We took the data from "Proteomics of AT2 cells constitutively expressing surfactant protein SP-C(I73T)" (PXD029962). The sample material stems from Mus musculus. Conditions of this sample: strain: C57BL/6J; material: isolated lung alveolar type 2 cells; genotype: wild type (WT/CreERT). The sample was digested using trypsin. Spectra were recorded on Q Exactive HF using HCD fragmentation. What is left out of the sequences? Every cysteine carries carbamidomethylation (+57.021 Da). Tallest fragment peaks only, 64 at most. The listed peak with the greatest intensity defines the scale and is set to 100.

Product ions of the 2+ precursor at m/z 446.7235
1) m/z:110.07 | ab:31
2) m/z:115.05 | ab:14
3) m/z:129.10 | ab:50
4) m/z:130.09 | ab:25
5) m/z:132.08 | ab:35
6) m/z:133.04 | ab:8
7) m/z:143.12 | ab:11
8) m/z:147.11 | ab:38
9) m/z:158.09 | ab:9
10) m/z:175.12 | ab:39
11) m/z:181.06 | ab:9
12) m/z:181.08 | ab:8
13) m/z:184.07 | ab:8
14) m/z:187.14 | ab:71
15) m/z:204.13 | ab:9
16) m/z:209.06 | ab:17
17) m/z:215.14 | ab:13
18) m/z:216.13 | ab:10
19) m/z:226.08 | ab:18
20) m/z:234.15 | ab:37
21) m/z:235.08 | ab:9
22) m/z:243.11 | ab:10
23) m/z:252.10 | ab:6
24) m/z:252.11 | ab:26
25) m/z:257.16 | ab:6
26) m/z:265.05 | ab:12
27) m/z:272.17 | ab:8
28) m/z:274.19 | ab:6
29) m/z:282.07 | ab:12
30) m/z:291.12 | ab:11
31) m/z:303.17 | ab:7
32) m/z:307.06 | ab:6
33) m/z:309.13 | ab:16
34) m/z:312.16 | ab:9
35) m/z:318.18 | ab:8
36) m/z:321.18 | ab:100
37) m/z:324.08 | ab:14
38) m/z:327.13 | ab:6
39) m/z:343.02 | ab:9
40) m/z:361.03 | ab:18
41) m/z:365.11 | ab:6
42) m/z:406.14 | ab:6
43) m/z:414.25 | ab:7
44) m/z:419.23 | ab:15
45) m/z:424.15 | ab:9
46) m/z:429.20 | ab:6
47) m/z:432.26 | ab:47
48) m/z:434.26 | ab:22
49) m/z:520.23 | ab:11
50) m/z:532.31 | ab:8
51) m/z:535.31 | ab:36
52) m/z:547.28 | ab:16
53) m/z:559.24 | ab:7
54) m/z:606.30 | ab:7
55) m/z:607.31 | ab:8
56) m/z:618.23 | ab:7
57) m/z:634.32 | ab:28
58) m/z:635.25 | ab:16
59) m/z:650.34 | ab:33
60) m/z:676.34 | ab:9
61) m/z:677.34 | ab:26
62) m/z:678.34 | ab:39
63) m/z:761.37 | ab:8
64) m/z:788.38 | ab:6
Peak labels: [(147.11, "y1"), (234.15, "y2"), (321.18, "y3"), (434.26, "y4"), (535.31, "y5"), (650.34, "y6"), (243.11, "b2"), (129.10, "y1-H2O"), (130.09, "y1-NH3"), (216.13, "y2-H2O"), (303.17, "y3-H2O"), (761.37, "y7-NH3"), (226.08, "b2-NH3")]
Putative peptide: NQDTISSK (0.99)
Theoretical neutral mass: 891.4298 Da | Intensity explained: 34% | Backbone bonds with an ion: 6 of 7 | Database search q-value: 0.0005 | Measured neutral mass: 891.432 Da | Specificity: one end was not made by the enzyme | Stretches of unproven order: N1-Q2